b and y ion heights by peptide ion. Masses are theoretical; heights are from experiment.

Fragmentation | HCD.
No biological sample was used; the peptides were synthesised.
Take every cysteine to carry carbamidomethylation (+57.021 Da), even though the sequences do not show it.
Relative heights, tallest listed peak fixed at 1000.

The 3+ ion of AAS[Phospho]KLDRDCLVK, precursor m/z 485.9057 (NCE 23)
(143.081, 260) <b2>
(147.113, 1000) <y1>
(246.181, 160) <y2>
(310.080, 150) <b3>
(395.716, 350) <y6++>
(469.211, 270) <b8++>
(509.771, 530) <y8++>
(519.296, 250) <y4>
(549.226, 220) <b9++>
(573.819, 470) <y9++>
(605.768, 600) <b10++>
(634.323, 160) <y5>
(655.302, 710) <b11++>
(657.318, 690) <y10++>
(692.836, 110) <y11++>

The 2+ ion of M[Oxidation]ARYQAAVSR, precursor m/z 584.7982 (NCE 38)
(175.119, 830) <y1>
(219.080, 170) <b2>
(262.151, 220) <y2>
(333.655, 70) <b5++>
(361.219, 90) <y3>
(369.174, 140) <b6++>
(375.181, 50) <b3>
(397.711, 30) <y7++>
(404.692, 50) <b7++>
(432.257, 200) <y4>
(475.762, 120) <y8++>
(503.294, 490) <y5>
(511.281, 610) <y9++>
(631.352, 500) <y6>
(666.303, 50) <b5>
(737.340, 110) <b6>
(794.416, 1000) <y7>
(808.377, 230) <b7>
(907.445, 100) <b8>
(994.477, 60) <b9>

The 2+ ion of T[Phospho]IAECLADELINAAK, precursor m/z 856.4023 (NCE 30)
(147.113, 170) <y1>
(218.150, 150) <y2>
(289.187, 130) <y3>
(295.105, 180) <b2>
(366.142, 80) <b3>
(403.230, 480) <y4>
(516.314, 230) <y5>
(609.313, 110) <y11++>
(629.398, 170) <y6>
(673.835, 50) <y12++>
(758.441, 220) <y7>
(765.895, 50) <y14++>
(873.468, 620) <y8>
(944.505, 1000) <y9>
(1057.589, 490) <y10>
(1217.620, 470) <y11>
(1346.662, 390) <y12>
(1417.699, 300) <y13>
(1530.783, 60) <y14>

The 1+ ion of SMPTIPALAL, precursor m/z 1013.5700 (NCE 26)
(316.223, 30) <y3>
(417.180, 50) <b4>
(484.313, 1000) <y5>
(530.264, 100) <b5>
(597.397, 40) <y6>
(627.317, 20) <b6>
(698.354, 40) <b7>
(795.497, 230) <y8>
(811.438, 120) <b8>
(882.475, 80) <b9>

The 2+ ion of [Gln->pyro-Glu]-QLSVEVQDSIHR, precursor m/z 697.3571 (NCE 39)
(175.119, 720) <y1>
(225.123, 160) <b2>
(312.155, 250) <b3>
(312.178, 200) <y2>
(378.193, 30) <y6++>
(411.224, 300) <b4>
(425.262, 130) <y3>
(427.728, 20) <y7++>
(512.294, 990) <y4>
(540.266, 140) <b5>
(610.301, 90) <b11++>
(627.321, 620) <y5>
(639.335, 20) <b6>
(755.379, 1000) <y6>
(854.448, 880) <y7>
(983.490, 850) <y8>
(1082.536, 70) <b10>
(1169.591, 30) <y10>

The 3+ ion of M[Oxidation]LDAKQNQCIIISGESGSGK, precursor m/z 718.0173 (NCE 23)
(261.127, 91) <b2>
(473.227, 91) <b8++>
(553.242, 636) <b9++>
(609.784, 818) <b10++>
(621.284, 455) <y7>
(666.326, 636) <b11++>
(708.316, 1000) <y8>
(722.868, 182) <b12++>
(766.384, 182) <b13++>
(821.400, 1000) <y9>
(934.484, 818) <y10>
(946.463, 364) <y18++>
(1047.568, 182) <y11>

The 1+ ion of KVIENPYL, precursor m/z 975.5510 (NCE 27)
(295.165, 125) <y2>
(341.255, 175) <b3>
(392.218, 850) <y3>
(470.297, 575) <b4>
(506.261, 625) <y4>
(584.340, 1000) <b5>
(635.304, 75) <y5>
(681.393, 300) <b6>
(748.388, 100) <y6>
(844.456, 700) <b7>

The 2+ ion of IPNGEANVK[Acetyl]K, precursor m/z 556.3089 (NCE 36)
(147.113, 320) <y1>
(211.144, 90) <b2>
(317.218, 670) <y2>
(382.208, 30) <b4>
(416.287, 140) <y3>
(499.767, 1000) <y9++>
(511.251, 20) <b5>
(530.330, 190) <y4>
(601.367, 420) <y5>
(730.409, 90) <y6>
(787.431, 640) <y7>
(795.400, 40) <b8>
(901.474, 870) <y8>
(998.527, 230) <y9>

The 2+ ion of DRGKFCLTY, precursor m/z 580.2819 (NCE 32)
(182.081, 521) <y1>
(272.135, 112) <b2>
(283.129, 1000) <y2>
(302.664, 41) <b5++>
(329.157, 41) <b3>
(382.679, 377) <b6++>
(396.213, 71) <y3>
(416.207, 71) <y6++>
(439.221, 745) <b7++>
(457.252, 286) <b4>
(489.745, 592) <b8++>
(522.768, 357) <y8++>
(556.244, 51) <y4>
(604.320, 347) <b5>
(764.351, 296) <b6>
(877.435, 602) <b7>
(888.428, 41) <y7>
(978.483, 133) <b8>

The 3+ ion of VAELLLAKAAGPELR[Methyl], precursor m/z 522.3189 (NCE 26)
(171.113, 310) <b2>
(189.135, 10) <y1>
(264.661, 60) <y4++>
(293.171, 40) <y5++>
(300.155, 160) <b3>
(302.219, 70) <y2>
(413.239, 70) <b4>
(419.773, 10) <b8++>
(428.256, 110) <y8++>
(455.292, 30) <b9++>
(463.775, 180) <y9++>
(520.317, 330) <y10++>
(526.324, 40) <b5>
(528.314, 70) <y4>
(576.859, 450) <y11++>
(585.336, 190) <y5>
(633.401, 360) <y12++>
(639.408, 10) <b6>
(656.373, 150) <y6>
(688.911, 70) <b14++>
(697.922, 1000) <y13++>
(710.445, 20) <b7>
(727.410, 200) <y7>
(733.440, 740) <y14++>
(855.505, 60) <y8>
(909.577, 20) <b9>
(926.542, 60) <y9>
(980.614, 10) <b10>
(1039.626, 20) <y10>